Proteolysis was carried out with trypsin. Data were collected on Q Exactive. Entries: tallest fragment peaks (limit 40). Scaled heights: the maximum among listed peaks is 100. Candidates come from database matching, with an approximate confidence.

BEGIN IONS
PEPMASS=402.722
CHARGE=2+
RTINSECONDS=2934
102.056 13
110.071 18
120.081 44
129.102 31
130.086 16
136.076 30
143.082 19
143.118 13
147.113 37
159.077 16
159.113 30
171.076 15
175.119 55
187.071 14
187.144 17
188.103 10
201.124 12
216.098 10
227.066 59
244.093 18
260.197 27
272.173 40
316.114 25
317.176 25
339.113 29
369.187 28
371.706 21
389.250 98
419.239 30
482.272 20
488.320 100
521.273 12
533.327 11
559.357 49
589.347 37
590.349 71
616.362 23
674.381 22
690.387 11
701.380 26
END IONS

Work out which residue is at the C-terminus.
Arginine, symbol R.

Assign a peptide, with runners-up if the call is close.
NTGLFPR [95%]

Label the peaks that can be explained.
m/z 175.119: y1 +R
m/z 272.173: y2 +P
m/z 419.239: y3 +F
m/z 589.347: y5 +GL
m/z 690.387: y6 +T
m/z 216.098: b2 +NT
m/z 188.103: a2
m/z 120.081: immonium F

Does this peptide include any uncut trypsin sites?
No site was missed.